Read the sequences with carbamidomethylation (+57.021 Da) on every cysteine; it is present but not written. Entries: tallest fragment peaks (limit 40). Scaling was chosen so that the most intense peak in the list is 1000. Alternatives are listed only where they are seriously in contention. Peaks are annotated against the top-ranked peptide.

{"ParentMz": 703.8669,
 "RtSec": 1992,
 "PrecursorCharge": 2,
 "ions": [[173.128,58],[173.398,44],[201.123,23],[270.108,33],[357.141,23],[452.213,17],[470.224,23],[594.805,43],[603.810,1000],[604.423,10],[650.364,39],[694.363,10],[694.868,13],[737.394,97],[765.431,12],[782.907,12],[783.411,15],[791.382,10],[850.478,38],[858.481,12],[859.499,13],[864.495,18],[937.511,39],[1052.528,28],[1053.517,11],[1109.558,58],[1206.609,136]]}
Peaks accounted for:
* 173.128 = a2
* 201.123 = b2
* 270.108 = int. PGN[+0.9840]
* 357.141 = int. PGN[+0.9840]S
* 452.213 = b5-H2O
* 470.224 = b5
* 594.805 = y12-H2O(2+)
* 603.810 = y12(2+)
* 650.364 = y6
* 694.868 = precursor-H2O(2+)
* 737.394 = y7
* 850.478 = y8
* 937.511 = y9
* 1052.528 = y10
* 1109.558 = y11
* 1206.609 = y12
Assignment: SIPGN[+0.9840]SLSGSAFLR
Confidence in the match: very high
Modified residues: deamidation on N5 | Calculated monoisotopic mass: 1405.7201 Da | Mass error: -0.6 ppm | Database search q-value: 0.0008 | Source protein: Endolytic murein transglycosylase (mltG, A0A0D8FXI7) | Residues: 126-139 | Protein's organism: Ferrimicrobium acidiphilum | Observed mass: 1405.719 Da | Residues whose order the peaks leave open: S1-I2, G9-R14

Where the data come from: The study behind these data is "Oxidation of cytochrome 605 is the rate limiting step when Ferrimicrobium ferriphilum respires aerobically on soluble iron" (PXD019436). The sample comes from Ferrimicrobium acidiphilum DSM 19497. Experimental condition: run type: fraction series; strain: DSM 19497; material: cells; fraction: basic reverse phase fraction 10. Protease for the digest: trypsin. For these measurements the instrument was Orbitrap Fusion and fragmentation was done by HCD.